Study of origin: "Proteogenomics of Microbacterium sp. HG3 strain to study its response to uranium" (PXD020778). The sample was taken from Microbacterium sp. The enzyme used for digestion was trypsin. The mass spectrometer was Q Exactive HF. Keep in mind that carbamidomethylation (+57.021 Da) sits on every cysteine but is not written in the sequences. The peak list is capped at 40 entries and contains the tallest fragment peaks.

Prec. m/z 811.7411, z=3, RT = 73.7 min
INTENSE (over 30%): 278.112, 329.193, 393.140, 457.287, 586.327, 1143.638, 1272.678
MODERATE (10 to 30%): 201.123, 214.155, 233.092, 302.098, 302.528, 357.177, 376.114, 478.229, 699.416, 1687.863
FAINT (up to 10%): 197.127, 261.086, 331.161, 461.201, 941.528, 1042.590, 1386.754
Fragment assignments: 329.193 -> y3; 457.287 -> y4; 586.327 -> y5; 699.416 -> y6; 1042.590 -> y9; 1143.638 -> y10; 1272.678 -> y11; 278.112 -> b2; 393.140 -> b3; 261.086 -> b2-NH3; 376.114 -> b3-NH3; 302.098 -> GDE internal; 357.177 -> DIQ internal
Rank 1: YNDIQIGDEIETTELIEKPRG
Assignment confidence: confident
Also possible: none
PTMs: none; Calculated mass: 2432.2071 Da; Mass error: -2.3 ppm; Share of listed intensity explained: 75%; Cleavages seen: 9 of 20; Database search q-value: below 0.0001